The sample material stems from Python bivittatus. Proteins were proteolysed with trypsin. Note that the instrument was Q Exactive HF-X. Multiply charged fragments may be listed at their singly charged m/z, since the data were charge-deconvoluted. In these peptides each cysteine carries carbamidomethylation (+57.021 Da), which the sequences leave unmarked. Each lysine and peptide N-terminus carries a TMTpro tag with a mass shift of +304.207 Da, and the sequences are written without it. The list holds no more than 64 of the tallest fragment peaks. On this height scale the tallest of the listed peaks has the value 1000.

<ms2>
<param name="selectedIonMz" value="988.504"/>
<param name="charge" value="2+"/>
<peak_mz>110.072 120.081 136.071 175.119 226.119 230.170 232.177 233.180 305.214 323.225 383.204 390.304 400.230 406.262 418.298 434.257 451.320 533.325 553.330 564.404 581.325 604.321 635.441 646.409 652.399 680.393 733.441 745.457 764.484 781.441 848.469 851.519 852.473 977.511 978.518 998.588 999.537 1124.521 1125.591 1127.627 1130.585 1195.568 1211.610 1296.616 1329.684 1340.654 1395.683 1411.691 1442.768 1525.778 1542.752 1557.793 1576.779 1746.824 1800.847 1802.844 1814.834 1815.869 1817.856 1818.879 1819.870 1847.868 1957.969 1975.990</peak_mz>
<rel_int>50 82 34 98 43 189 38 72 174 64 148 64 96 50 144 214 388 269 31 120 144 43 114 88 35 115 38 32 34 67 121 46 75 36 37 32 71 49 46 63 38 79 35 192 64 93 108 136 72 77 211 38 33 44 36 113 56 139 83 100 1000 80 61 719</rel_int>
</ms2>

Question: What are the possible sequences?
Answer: EFVTAFMQNGFPQR (0.99)

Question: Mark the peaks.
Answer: imm(F) at 120.08, y1 at 175.12, cleaved tag at 305.21, y3-NH3 at 383.20, y3 at 400.23, a1 at 406.26, b1 at 434.26, a2 at 553.33, b2 at 581.33, y5 at 604.32, a3 at 652.40, b3 at 680.39, b4 at 781.44, b5 at 852.47, b6 at 999.54, y9 at 1124.52, b7 at 1130.59, y10 at 1195.57, y11 at 1296.62, y12 at 1395.68, b10-H2O at 1411.69, y13 at 1542.75, b11 at 1576.78, p at 1975.99